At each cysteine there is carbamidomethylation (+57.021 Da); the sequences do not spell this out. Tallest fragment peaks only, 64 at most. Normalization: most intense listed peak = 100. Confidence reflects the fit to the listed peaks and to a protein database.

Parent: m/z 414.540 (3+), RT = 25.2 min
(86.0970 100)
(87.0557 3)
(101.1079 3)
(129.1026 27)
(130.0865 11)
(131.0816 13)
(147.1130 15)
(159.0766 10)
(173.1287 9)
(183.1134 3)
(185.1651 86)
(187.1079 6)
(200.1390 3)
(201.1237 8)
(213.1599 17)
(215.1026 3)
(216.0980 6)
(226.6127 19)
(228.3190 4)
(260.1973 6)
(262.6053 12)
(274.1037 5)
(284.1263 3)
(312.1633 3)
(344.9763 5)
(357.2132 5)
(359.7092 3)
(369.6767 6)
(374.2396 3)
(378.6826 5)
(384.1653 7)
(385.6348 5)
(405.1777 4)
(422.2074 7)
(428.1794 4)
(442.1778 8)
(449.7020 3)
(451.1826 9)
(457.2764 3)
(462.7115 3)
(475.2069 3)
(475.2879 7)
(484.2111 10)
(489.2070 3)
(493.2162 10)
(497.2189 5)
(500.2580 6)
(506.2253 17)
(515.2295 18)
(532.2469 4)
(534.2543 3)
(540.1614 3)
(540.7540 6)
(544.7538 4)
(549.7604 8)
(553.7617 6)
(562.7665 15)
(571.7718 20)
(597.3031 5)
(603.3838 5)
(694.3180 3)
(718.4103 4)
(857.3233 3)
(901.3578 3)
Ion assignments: imm(L/I) 86.0970, a2+ 185.1651, y1-H2O+ 129.1026, y10++ 571.7718, y9++ 515.2295, b2+ 213.1599, y9-H2O++ 506.2253, y10-H2O++ 562.7665, y1+ 147.1130, int. SA-CO 131.0816, y1-NH3+ 130.0865, int. SA 159.0766, int. LS-CO 173.1287, int. LS 201.1237, b7++ 384.1653, y4+ 475.2879, int. TN 216.0980, y2+ 260.1973, y5+ 603.3838, y3-NH3+ 357.2132, y6+ 718.4103, y4-H2O+ 457.2764, int. LS-H2O 183.1134, imm(K) 101.1079, y6++ 359.7092, y3+ 374.2396, y8-H2O++ 462.7115, imm(N) 87.0557
Putative peptide: VLSADDKTNIK with a calcium ion in place of two protons (+37.947 Da) (unlocalised)
Match confidence: fairly confident
Next best: none
Neutral mass: 1240.598 Da

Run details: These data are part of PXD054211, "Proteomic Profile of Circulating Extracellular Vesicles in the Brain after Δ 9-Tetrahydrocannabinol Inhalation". Sample origin: Rattus norvegicus. Experimental condition: strain: Wistar; material: cerebrospinal fluid extracellular vesicles; extract: size-exclusion EV isolation, RIPA lysis, tryptic digest. Protease for the digest: trypsin. Instrument: Q Exactive HF-X.